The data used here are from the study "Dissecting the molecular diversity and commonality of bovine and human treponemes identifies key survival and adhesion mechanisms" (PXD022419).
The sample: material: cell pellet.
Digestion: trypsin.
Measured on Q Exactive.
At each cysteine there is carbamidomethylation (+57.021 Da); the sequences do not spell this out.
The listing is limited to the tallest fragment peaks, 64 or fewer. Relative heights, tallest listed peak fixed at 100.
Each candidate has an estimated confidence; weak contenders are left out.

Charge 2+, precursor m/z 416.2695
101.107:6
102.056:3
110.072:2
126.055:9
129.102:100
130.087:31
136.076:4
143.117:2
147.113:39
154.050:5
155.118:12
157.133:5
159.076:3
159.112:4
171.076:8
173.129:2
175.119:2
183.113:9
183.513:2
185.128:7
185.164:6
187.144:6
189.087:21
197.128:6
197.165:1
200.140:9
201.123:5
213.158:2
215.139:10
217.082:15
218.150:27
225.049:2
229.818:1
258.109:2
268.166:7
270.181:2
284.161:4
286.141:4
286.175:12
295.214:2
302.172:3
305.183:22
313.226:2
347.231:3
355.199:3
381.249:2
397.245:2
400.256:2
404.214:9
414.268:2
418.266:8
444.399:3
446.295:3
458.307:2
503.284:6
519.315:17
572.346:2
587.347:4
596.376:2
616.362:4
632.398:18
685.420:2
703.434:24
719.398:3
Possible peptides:
#1 KALTLSAK: near certain
Modified residues: none; Formula: C37H70N10O11; Monoisotopic mass: 830.5226 Da; Neutral mass: 830.524 Da; Order not fixed by the main ion series: none
Fragment annotation: 147.113 = y1+ | 218.150 = y2+ | 305.183 = y3+ | 418.266 = y4+ | 519.315 = y5+ | 632.398 = y6+ | 703.434 = y7+ | 200.140 = b2+ | 313.226 = b3+ | 414.268 = b4+ | 685.420 = b7+ | 129.102 = y1-H2O+ | 130.087 = y1-NH3+ | 201.123 = y2-NH3+ | 400.256 = y4-H2O+ | 183.113 = b2-NH3+ | 295.214 = b3-H2O+ | 397.245 = b4-NH3+ | 596.376 = b6-H2O+ | 101.107 = a1+ | 157.133 = int. AL-CO | 159.076 = int. SA | 185.128 = int. AL | 187.144 = int. LT-CO | 197.128 = int. LT-H2O | 215.139 = int. LT | 268.166 = int. ALT-H2O | 284.161 = int. TLS-H2O | 286.175 = int. ALT | 302.172 = int. TLS